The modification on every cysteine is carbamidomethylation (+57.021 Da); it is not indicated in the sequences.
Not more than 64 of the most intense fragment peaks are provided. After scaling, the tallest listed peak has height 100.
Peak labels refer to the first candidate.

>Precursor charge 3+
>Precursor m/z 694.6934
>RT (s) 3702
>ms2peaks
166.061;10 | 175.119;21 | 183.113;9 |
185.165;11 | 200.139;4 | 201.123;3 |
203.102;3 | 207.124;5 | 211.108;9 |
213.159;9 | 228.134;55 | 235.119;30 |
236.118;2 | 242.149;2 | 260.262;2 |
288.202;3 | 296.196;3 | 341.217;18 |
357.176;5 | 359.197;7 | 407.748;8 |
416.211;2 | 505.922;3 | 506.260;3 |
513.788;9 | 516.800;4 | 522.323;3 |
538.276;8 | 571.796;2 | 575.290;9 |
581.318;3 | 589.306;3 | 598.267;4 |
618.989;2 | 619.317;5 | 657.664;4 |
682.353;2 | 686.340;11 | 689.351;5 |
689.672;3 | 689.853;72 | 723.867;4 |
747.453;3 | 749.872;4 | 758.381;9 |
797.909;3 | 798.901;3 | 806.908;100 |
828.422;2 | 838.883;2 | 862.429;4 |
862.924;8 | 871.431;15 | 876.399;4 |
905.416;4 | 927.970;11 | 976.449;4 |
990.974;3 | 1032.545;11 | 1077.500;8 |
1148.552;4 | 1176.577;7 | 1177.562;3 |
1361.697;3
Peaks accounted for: 175.119 [y(1) +R]; 689.853 [y(11)++]; 758.381 [y(12)++ +H]; 806.908 [y(13)++ +P]; 871.431 [y(14)++ +E]; 927.970 [y(15)++ +L]; 228.134 [b(2) +LN]; 341.217 [b(3) +L]; 749.872 [y(12)-NH3++]; 862.429 [y(14)-H2O++]; 862.924 [y(14)-NH3++]; 211.108 [b(2)-NH3]; 200.139 [a(2)]; 207.124 [int PH-CO]; 235.119 [int PH]; 357.176 [int NLE]
ID: LNLEPHPYGGYYRPLHR [90%]
Calculated monoisotopic mass: 2081.0595 Da
Mass error: -0.6 ppm
Matched intensity: 62%
Bond coverage: 6 of 16
Protein: DUF985 domain-containing protein (NEMVEDRAFT_v1g192342, A7SQ90)
Protein positions: 13-29
Measured neutral mass: 2081.058 Da
Stretches of unproven order: L1-N2, P7-H16

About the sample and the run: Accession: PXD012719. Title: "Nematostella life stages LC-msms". The sample was obtained from Nematostella vectensis. Cleavage enzyme: trypsin. The measurements used Q Exactive as the mass spectrometer and HCD for fragmentation.